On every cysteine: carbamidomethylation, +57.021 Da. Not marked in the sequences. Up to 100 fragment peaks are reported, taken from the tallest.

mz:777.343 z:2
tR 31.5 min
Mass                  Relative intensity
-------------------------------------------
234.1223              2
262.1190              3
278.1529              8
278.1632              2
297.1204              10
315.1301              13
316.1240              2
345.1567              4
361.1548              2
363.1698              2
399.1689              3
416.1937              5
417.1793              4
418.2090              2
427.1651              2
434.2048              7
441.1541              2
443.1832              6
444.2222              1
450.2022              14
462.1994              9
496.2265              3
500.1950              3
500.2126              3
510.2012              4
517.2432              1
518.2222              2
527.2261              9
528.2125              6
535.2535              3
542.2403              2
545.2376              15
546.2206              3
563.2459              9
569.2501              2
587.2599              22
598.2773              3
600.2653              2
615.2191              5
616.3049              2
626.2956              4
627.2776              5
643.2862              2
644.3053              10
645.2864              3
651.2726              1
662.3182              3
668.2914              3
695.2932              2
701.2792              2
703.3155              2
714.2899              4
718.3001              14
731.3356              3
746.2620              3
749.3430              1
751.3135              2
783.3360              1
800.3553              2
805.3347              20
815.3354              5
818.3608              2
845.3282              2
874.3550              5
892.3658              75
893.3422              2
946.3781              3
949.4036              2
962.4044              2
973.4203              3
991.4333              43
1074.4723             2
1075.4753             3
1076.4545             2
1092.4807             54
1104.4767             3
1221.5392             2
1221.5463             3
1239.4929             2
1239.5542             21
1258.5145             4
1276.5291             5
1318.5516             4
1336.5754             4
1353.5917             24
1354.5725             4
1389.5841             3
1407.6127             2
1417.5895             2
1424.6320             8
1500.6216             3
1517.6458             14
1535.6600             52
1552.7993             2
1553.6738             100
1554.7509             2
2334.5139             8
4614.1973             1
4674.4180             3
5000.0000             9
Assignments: precursor+ (1553.6738), y8+ (892.3658), y10+ (1092.4807), y9+ (991.4333), y12+ (1353.5917), y5+ (587.2599), y11+ (1239.5542), y7+ (805.3347), b5-H2O+ (545.2376), y4+ (450.2022), y6+ (718.3001), b3+ (315.1301), b3-H2O+ (297.1204), b6-H2O+ (644.3053), b5+ (563.2459), b4+ (462.1994), y13+ (1424.6320), y2+ (278.1529), a4+ (434.2048), y8-H2O+ (874.3550), b12+ (1276.5291), y12-NH3+ (1336.5754), b12-H2O+ (1258.5145), b5-NH3+ (546.2206), b6+ (662.3182), b7-H2O+ (731.3356), a5+ (535.2535), b6-NH3+ (645.2864), b10+ (1104.4767), y9-H2O+ (973.4203), y9++ (496.2265), internal NF (262.1190), y12-H2O++ (668.2914), y10-H2O+ (1074.4723), b8-H2O+ (818.3608), y6-NH3+ (701.2792), internal MHGD (441.1541), y5-H2O+ (569.2501), y13-NH3+ (1407.6127), b9-H2O+ (949.4036), internal NF-CO (234.1223), y11-H2O+ (1221.5392), b7+ (749.3430)
Candidate sequences:
* EANFTVSSMHGDMK: 99%
Modified residues: none | Elemental formula: C64H100N18O23S2 | Calculated monoisotopic mass: 1552.6650 Da | Matched intensity: 70% | Cleavages seen: 11 of 13 | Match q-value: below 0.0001 | Precursor neutral mass: 1552.671 Da | Stretches of unproven order: G11-D12, M13-K14

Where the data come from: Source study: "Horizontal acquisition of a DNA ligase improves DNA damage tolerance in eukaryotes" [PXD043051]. The sample under study is from Adineta vaga. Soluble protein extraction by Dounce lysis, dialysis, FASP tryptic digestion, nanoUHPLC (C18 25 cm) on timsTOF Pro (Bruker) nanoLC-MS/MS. Sample conditions: material: whole animal soluble protein extract. The proteins were cleaved with trypsin. The spectra were recorded on timsTOF Pro.